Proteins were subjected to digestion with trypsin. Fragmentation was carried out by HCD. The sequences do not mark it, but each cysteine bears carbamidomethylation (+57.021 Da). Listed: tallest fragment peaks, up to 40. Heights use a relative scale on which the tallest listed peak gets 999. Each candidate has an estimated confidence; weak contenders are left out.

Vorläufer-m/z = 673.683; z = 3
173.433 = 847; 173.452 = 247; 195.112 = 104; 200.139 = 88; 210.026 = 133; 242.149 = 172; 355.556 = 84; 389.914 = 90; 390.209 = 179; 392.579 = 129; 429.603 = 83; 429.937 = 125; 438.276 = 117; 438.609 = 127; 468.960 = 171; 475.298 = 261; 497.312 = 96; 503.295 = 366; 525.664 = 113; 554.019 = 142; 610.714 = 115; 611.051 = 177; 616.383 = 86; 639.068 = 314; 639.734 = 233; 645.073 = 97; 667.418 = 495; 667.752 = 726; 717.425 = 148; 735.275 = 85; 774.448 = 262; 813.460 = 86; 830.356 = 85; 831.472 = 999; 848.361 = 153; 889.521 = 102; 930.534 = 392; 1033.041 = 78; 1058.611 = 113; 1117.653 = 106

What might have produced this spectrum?
WDCVSSILQVGGTIIGSAR
Match confidence: very strong, 99%

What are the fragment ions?
y4 390.209, y5 503.295, y6 616.383, y7 717.425, b6 735.275, y8 774.448, y9-H2O 813.460, b7-H2O 830.356, y9 831.472, b7 848.361, y10 930.534, y11 1058.611

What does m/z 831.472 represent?
The identity of the m/z 831.472 peak is y9: the last 9 residues (GGTIIGSAR), charge 1+.

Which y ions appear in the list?
y4, y5, y6, y7, y8, y9, y10 and y11.

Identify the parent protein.
ATP-dependent 6-phosphofructokinase, platelet type (Pfkp, Q9WUA3), residues 78 to 96.

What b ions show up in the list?
b6 and b7.